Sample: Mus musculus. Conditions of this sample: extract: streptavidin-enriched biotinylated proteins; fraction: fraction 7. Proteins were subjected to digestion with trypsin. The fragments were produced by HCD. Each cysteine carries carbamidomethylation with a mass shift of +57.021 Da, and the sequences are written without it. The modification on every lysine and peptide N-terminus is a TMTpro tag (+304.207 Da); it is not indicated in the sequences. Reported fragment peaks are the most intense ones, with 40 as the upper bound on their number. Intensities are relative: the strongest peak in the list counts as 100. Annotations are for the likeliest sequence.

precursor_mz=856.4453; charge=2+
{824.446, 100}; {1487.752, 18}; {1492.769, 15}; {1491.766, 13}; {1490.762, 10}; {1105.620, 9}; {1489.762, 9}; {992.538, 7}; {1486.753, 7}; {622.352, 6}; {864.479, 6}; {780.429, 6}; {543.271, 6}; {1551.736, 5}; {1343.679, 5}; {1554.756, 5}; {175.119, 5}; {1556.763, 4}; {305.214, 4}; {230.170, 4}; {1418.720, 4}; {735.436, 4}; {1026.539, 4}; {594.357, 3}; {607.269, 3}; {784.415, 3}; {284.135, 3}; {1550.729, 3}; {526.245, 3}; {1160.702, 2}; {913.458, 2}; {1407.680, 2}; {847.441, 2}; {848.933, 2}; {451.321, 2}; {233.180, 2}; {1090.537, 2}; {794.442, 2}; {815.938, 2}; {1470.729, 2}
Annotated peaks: 175.119 y1 +R; 607.269 y5; 1090.537 y9; 622.352 b3 +PGY; 735.436 b4 +L; 864.479 b5 +E; 992.538 b6 +Q; 1105.620 b7 +L; 543.271 y5-CH4SO; 784.415 y7-CH4SO; 913.458 y8-CH4SO; 1026.539 y9-CH4SO; 594.357 a3; 824.446 p-CH4SO(2+); 847.441 p-H2O(2+); 305.214 intact tag
Call: PGYLEQLPGM[Oxidation]MR
Chance of being right: 0.45
Other possibilities: PGYLEQLPGMM[Oxidation]R, 0.40; PGYLEQLP[Oxidation]GMMR, 0.15